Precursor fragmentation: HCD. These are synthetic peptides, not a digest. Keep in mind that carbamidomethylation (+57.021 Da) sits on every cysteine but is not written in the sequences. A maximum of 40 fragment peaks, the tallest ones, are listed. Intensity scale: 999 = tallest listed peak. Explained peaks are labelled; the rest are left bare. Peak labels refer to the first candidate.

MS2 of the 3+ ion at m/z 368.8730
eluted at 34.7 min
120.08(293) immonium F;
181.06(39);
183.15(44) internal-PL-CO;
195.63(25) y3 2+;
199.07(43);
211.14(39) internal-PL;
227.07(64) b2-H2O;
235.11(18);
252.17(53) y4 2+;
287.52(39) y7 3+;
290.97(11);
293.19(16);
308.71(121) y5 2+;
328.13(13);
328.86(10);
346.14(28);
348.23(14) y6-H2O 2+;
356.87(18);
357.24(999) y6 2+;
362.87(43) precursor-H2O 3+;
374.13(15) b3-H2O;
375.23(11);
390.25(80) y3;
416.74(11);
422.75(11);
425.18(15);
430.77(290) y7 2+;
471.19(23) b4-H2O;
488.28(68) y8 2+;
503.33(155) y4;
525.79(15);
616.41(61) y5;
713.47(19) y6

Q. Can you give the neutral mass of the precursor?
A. Evaluating 3 × (m/z − 1.00728) gives 1103.597 Da.

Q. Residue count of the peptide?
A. A total of 9 residues.

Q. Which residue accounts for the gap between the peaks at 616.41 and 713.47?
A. For a gap of 97.06, the match is proline (P), with residue mass 97.05.

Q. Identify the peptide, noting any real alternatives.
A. EDFPLLSRK
Chance of being right: 99%